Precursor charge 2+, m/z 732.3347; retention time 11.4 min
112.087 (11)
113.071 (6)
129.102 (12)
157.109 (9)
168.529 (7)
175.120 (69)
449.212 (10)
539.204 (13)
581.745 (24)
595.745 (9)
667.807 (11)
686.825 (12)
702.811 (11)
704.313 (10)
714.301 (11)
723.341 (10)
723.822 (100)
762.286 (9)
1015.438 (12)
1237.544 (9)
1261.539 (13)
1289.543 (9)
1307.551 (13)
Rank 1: RYEGGC[Carbamidomethyl]HC[Carbamidomethyl]GLVR, fairly confident, 90%
Formula: C59H94N22O18S2 | Monoisotopic mass: 1462.6558 Da | Mass error: -0.6 ppm | Explained intensity: 66% | Source protein: CENP-V/GFA domain-containing protein (MXAN_5977, Q1CZR1) | Precursor neutral mass: 1462.655 Da
Peaks accounted for:
112.087,imm(R-NH3)
157.109,y1-H2O
175.120,y1
449.212,b3
539.204,b9²⁺
595.745,b10²⁺
723.341,p-H2O²⁺
723.822,p-NH3²⁺
1015.438,y9
1289.543,b11
1307.551,y11

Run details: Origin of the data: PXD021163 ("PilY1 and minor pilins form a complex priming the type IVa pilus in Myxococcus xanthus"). Sample source (organism): Myxococcus xanthus DK 1622. The protease used was trypsin. What were the spectra measured on? Q Exactive.